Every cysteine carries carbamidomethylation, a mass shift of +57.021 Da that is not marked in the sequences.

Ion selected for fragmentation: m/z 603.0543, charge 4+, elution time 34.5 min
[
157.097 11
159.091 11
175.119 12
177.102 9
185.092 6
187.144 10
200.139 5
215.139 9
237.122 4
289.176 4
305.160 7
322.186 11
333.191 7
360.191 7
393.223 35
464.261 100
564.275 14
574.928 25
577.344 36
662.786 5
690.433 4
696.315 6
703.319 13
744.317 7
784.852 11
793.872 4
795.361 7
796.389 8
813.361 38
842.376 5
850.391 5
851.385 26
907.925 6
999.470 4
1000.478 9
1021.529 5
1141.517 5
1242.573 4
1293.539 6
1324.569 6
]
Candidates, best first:
#1 LTYYTPEYQTKDTDILAAFR, probability 90%
Mods: none
Elemental formula: C111H165N25O35
Mass error: -0.8 ppm
Explained intensity: 59%
Cleavages seen: 8 of 19
Residues whose order the peaks leave open: L1-T2, Y3-K11, D12-D14
Annotated peaks:
[
157.097 11 ?
159.091 11 ?
175.119 12 y1
177.102 9 ?
185.092 6 ?
187.144 10 a2
200.139 5 ?
215.139 9 b2
237.122 4 ?
289.176 4 y5^2
305.160 7 y2-17
322.186 11 y2
333.191 7 ?
360.191 7 b3-18
393.223 35 y3
464.261 100 y4
564.275 14 ?
574.928 25 ?
577.344 36 y5
662.786 5 ?
690.433 4 y6
696.315 6 ?
703.319 13 ?
744.317 7 ?
784.852 11 ?
793.872 4 b13-18^2
795.361 7 ?
796.389 8 ?
813.361 38 ?
842.376 5 ?
850.391 5 b7-18
851.385 26 b14-18^2
907.925 6 b15-18^2
999.470 4 ?
1000.478 9 b17-17^2
1021.529 5 y9
1141.517 5 b9-18
1242.573 4 b10-18
1293.539 6 ?
1324.569 6 ?
]

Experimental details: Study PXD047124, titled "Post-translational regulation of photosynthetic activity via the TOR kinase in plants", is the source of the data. Taxon: Nicotiana benthamiana. Sample details: material: leaf; treatment: vehicle (DMSO). The sample was digested using trypsin. Note that the data were acquired on Q Exactive with HCD fragmentation.